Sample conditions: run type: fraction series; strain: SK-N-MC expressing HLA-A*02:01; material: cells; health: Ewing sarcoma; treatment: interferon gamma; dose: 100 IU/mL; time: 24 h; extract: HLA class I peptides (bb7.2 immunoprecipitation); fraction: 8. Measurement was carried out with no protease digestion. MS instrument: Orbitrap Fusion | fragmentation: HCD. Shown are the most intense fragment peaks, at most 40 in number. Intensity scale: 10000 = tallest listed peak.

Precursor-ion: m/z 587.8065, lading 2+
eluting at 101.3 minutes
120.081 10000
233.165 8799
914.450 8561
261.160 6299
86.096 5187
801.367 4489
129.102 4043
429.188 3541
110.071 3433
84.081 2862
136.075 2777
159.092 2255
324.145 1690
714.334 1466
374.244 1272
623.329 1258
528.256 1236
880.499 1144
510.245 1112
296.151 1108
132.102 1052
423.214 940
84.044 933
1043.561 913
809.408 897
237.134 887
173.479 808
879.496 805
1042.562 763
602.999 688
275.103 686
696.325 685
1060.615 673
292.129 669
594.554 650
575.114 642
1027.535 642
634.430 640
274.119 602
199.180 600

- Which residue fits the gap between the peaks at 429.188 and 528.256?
  The residue mass of valine (V) is 99.068, which matches the gap of 99.068.

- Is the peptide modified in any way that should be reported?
  Modifications to report: none.

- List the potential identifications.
  FLLSWVHWS - almost certain, 99%

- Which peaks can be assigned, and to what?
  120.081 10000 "imm(F)"
233.165 8799 "a2"
914.450 8561 "y7"
261.160 6299 "b2"
86.096 5187 "imm(L/I)"
801.367 4489 "y6"
129.102 4043 "none"
429.188 3541 "y3"
110.071 3433 "imm(H)"
84.081 2862 "none"
136.075 2777 "none"
159.092 2255 "imm(W)"
324.145 1690 "internal HW"
714.334 1466 "y5"
374.244 1272 "b3"
623.329 1258 "none"
528.256 1236 "y4"
880.499 1144 "none"
510.245 1112 "y4-H2O"
296.151 1108 "internal HW-CO"
132.102 1052 "none"
423.214 940 "internal WVH"
84.044 933 "none"
1043.561 913 "none"
809.408 897 "none"
237.134 887 "internal VH"
173.479 808 "none"
879.496 805 "none"
1042.562 763 "none"
602.999 688 "none"
275.103 686 "none"
696.325 685 "y5-H2O"
1060.615 673 "none"
292.129 669 "y2"
594.554 650 "none"
575.114 642 "none"
1027.535 642 "y8"
634.430 640 "none"
274.119 602 "y2-H2O"
199.180 600 "none"